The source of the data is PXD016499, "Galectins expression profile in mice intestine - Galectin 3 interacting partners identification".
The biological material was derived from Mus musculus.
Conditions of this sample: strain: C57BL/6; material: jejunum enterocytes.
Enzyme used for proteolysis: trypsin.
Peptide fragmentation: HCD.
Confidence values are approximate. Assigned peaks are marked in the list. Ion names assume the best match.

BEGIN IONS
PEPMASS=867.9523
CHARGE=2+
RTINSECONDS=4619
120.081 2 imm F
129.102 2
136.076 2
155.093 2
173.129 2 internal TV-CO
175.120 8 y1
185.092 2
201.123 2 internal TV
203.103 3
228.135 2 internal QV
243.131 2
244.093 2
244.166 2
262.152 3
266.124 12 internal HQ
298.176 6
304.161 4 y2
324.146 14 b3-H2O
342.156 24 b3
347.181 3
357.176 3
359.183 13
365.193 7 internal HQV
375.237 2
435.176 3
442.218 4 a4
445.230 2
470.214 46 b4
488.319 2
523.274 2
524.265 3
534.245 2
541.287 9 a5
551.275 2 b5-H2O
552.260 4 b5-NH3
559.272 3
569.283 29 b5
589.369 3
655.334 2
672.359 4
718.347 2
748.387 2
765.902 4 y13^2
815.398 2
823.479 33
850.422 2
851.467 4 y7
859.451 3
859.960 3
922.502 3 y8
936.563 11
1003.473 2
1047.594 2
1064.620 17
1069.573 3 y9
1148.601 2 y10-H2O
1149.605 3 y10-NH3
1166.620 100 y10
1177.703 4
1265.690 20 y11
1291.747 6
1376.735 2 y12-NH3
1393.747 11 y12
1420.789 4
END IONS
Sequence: GFHQVPFASTVFIER
Assignment confidence: 0.99
Mods: none | Formula: C82H119N21O21 | Error: +0.6 ppm | Residues whose order the peaks leave open: G1-F2, S9-I13
Probably mixed in: TTIENIQLPHTLLSR (2+, m/z 868.49): 203.103 [b2], 262.152 [y2], 375.237 [y3], 445.230 [b4], 488.319 [y4], 559.272 [b5], 589.369 [y5], 672.359 [b6], 823.479 [y7], 936.563 [y8], 1064.620 [y9], 1177.703 [y10], 1291.747 [y11], 1420.789 [y12]